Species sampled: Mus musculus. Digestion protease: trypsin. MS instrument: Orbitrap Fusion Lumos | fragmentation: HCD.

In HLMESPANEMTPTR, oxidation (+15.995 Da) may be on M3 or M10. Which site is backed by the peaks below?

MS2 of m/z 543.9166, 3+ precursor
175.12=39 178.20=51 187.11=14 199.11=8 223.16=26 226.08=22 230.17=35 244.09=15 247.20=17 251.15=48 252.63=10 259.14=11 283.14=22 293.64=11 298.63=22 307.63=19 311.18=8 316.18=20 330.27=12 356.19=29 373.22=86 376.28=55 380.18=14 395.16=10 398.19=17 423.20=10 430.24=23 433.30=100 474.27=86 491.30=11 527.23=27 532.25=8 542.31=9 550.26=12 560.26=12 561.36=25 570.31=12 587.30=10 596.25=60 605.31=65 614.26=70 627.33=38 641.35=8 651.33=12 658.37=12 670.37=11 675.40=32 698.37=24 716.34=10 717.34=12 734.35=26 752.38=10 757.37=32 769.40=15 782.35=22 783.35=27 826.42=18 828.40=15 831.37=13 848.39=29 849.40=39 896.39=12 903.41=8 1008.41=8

The peptide is HLM(+15.99)ESPANEMTPTR, with the modification on M3. Checked against y_5 at 605.31, b_5 at 614.26 and y_7 at 848.39: M3 fits, no fit for M10.

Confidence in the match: very high
Assigned peaks: 175.12 -> y_1; 187.11 -> y_3++; 199.11 -> internal-TP; 223.16 -> a_2; 226.08 -> internal-NE-H2O; 244.09 -> internal-NE; 251.15 -> b_2; 259.14 -> y_2-NH3; 283.14 -> internal-PAN; 298.63 -> b_5-H2O++; 307.63 -> b_5++; 356.19 -> y_3-NH3; 373.22 -> y_3; 380.18 -> b_3-H2O; 398.19 -> b_3; 474.27 -> y_4; 527.23 -> b_4; 550.26 -> b_5-CH4SO; 587.30 -> y_5-H2O; 596.25 -> b_5-H2O; 605.31 -> y_5; 614.26 -> b_5; 716.34 -> y_6-H2O; 734.35 -> y_6; 782.35 -> b_7; 831.37 -> y_7-NH3; 848.39 -> y_7; 896.39 -> b_8; 1008.41 -> b_9-NH3